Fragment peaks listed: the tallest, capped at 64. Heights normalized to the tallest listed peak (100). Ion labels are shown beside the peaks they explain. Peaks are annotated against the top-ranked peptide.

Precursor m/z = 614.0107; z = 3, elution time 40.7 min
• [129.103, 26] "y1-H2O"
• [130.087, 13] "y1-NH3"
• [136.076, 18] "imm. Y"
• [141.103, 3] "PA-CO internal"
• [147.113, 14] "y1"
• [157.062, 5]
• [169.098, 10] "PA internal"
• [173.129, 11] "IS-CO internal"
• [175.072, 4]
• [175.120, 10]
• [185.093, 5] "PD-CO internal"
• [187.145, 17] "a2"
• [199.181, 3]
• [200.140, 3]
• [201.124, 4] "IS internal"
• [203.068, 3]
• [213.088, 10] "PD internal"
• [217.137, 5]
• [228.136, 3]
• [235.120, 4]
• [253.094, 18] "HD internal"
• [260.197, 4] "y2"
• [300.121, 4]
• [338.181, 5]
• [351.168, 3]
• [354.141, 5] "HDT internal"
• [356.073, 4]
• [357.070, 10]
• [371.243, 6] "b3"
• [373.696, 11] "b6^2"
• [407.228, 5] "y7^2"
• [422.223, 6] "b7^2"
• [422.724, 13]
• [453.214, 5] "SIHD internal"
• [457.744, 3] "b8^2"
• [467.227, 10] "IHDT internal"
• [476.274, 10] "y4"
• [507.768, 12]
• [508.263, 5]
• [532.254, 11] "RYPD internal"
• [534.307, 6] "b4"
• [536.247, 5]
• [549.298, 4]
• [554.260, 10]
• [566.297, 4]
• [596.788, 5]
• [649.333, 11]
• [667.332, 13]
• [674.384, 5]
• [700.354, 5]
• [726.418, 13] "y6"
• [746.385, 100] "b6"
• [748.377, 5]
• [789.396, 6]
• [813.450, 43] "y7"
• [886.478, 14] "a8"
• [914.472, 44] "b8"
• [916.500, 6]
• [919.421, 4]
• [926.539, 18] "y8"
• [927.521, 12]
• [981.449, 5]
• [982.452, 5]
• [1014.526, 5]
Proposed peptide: TIRYPDPAISIHDTIK, confident
Elemental formula: C83H134N22O25
Calculated mass: 1838.9890 Da
Mass error: +11.5 ppm
Intensity explained: 69%
Backbone bonds with an ion: 10 of 15
Taxon: Dictyostelium discoideum
Order not shown by the fragments: T1-R3, P5-D6, I11-H12, D13-T14

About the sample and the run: The sample derives from Dictyostelium discoideum. The protease used was trypsin. Spectra from Q Exactive, fragmentation method HCD.